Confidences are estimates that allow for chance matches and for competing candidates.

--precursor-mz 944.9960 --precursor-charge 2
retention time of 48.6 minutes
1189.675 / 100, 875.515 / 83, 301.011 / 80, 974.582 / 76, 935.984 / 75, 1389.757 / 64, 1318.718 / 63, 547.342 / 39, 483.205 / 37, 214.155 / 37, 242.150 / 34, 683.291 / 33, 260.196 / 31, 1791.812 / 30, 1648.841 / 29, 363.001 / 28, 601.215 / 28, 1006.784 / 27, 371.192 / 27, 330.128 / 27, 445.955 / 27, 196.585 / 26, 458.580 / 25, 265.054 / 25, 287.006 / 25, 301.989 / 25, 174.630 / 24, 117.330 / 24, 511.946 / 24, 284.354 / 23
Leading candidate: QLEEAESQVSQLSK[Lactyl]LK
Confidence: 90%
PTMs: lactylation on K14 | Formula: C80H137N21O31 | Mass error: -0.8 ppm | Intensity explained: 61% | Bond coverage: 9 of 15 | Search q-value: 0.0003 | Observed mass: 1887.977 Da
Peak assignments: y10 (1189.675); y7 (875.515); y8 (974.582); parent-H2O 2+ (935.984); y12 (1389.757); y11 (1318.718); y4 (547.342); b4-NH3 (483.205); a2 (214.155); b2 (242.150); b6-NH3 (683.291); y2 (260.196); b3 (371.192); int. EEA (330.128)

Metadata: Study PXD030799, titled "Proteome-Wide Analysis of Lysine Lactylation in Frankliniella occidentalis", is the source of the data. Species: Frankliniella sp. BIOUG14947-G11. Sample conditions: material: whole insect; extract: anti-lactyllysine immunoaffinity enrichment. The digestion used trypsin. Spectra were acquired by HCD fragmentation; the instrument was Q Exactive HF.